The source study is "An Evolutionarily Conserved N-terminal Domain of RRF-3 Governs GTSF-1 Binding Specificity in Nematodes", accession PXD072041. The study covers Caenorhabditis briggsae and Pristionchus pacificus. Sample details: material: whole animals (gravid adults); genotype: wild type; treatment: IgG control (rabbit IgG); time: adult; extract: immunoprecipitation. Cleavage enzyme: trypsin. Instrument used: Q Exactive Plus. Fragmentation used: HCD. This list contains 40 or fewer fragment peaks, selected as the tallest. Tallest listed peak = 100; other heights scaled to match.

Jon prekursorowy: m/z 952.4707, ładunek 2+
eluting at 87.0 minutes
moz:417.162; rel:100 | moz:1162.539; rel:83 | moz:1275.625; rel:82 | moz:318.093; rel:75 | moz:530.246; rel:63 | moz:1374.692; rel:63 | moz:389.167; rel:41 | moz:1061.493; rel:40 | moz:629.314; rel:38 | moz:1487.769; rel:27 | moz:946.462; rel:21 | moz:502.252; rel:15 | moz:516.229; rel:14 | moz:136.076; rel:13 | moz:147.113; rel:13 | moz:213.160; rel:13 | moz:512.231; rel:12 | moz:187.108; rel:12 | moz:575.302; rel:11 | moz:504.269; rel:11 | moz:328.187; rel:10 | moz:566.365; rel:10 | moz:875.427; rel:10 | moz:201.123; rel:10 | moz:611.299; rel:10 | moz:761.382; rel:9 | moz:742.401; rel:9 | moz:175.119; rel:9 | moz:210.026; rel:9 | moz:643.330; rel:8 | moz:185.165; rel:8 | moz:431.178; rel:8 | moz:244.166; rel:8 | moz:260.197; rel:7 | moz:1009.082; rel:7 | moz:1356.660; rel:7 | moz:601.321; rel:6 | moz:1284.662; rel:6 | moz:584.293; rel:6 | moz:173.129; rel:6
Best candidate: SDDVIVLTDANWADEIK - confident
Chemical formula: C83H130N20O31; Backbone bonds with an ion: 13 of 16; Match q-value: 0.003; Protein match: Protein disulfide-isomerase (WBGene00099214, A0A454XVR7); Location: 18-34; Taxon: Pristionchus pacificus; Peptide ends: one end was not made by the enzyme
Marked peaks: {"y1": 147.11, "VI-CO internal": 185.17, "VI internal": 213.16, "y2": 260.20, "b3": 318.09, "DVI internal": 328.19, "a4": 389.17, "b4": 417.16, "a5": 502.25, "y4": 504.27, "b5-H2O": 512.23, "b5": 530.25, "y5": 575.30, "a6": 601.32, "b6-H2O": 611.30, "b6": 629.31, "b7": 742.40, "y6": 761.38, "y7": 875.43, "y8": 946.46, "y9": 1061.49, "y10": 1162.54, "y11": 1275.63, "y12": 1374.69, "y13": 1487.77}